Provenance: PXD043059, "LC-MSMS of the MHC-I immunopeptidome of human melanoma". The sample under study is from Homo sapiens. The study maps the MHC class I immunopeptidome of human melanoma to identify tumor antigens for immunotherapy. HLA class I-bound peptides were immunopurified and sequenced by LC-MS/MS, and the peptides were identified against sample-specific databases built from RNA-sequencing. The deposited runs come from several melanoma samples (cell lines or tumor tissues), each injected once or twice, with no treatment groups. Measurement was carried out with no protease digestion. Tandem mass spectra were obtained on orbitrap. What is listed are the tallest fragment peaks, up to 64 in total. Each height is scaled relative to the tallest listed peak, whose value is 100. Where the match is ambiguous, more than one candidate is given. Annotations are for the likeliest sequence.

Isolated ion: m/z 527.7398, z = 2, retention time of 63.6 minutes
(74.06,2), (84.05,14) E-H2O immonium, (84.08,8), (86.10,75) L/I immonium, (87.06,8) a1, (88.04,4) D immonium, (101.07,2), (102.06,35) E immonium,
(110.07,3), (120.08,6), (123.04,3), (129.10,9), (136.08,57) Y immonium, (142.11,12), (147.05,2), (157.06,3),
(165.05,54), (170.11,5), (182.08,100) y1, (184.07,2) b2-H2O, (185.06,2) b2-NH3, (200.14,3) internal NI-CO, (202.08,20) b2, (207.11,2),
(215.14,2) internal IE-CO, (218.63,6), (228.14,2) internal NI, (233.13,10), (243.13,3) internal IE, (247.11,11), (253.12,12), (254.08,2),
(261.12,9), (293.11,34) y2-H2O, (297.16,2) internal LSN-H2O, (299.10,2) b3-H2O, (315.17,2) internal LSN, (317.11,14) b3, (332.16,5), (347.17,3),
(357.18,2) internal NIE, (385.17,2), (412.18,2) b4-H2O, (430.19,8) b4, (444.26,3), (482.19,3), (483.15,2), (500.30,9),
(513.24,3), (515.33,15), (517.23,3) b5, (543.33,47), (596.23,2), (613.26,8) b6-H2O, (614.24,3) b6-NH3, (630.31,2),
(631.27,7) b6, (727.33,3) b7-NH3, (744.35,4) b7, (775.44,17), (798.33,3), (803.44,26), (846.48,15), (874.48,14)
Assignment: NSDLSNIEY, almost certain
Mods: none
Intensity explained: 56%
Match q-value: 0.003
Residues the ladder does not order: N1-S2